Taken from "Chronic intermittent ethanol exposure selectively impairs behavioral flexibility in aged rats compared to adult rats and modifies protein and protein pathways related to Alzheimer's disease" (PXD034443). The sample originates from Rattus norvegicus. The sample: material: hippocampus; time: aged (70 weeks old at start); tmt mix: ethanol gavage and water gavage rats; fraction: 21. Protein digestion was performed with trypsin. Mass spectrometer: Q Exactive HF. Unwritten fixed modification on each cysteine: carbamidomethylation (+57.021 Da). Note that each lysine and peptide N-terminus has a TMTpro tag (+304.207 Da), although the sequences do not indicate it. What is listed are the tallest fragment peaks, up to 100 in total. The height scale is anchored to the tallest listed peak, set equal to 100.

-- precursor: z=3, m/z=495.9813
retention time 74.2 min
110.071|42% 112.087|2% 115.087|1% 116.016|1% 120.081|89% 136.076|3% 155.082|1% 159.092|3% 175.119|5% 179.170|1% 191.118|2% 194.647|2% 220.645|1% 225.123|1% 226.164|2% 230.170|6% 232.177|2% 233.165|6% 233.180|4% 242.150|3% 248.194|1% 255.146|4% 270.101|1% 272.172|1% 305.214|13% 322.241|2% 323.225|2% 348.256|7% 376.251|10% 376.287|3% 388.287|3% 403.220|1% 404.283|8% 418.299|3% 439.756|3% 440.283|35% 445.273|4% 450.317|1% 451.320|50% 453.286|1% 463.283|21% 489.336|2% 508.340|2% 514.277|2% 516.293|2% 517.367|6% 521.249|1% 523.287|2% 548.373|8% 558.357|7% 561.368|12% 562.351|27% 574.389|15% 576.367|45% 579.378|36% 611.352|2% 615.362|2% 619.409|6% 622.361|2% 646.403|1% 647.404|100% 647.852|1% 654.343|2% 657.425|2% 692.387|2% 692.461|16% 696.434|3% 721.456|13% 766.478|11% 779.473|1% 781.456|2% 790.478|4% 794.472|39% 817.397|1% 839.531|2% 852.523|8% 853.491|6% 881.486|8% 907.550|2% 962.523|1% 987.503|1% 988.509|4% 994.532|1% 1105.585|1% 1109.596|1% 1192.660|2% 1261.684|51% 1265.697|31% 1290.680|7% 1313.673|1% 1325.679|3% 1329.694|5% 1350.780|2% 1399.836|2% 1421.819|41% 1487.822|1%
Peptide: ASLAFLQK (prob. 0.99)
PTMs: only the fixed ones
Chemical formula: C57[13C]14H118N12[15N]4O17
Calculated monoisotopic mass: 1484.9212 Da
Mass error: +0.6 ppm
Share of listed intensity explained: 56%
Cleavages seen: 7 of 7
Protein match: Platelet-activating factor acetylhydrolase (Pla2g7, A0A8I6GE94)
Protein positions: 403-410
Protein's organism: Rattus norvegicus
Residues whose order the peaks leave open: none
Fragment annotation: 120.081 -> immonium F; 226.164 -> y1 2+; 242.150 -> internal-LQ; 305.214 -> whole tag; 348.256 -> a1; 376.251 -> b1; 445.273 -> b2-H2O; 451.320 -> y1; 463.283 -> b2; 548.373 -> a3; 558.357 -> b3-H2O; 561.368 -> y2-H2O; 562.351 -> y2-NH3; 576.367 -> b3; 579.378 -> y2; 619.409 -> a4; 647.404 -> b4; 692.461 -> y3; 766.478 -> a5; 794.472 -> b5; 839.531 -> y4; 907.550 -> b6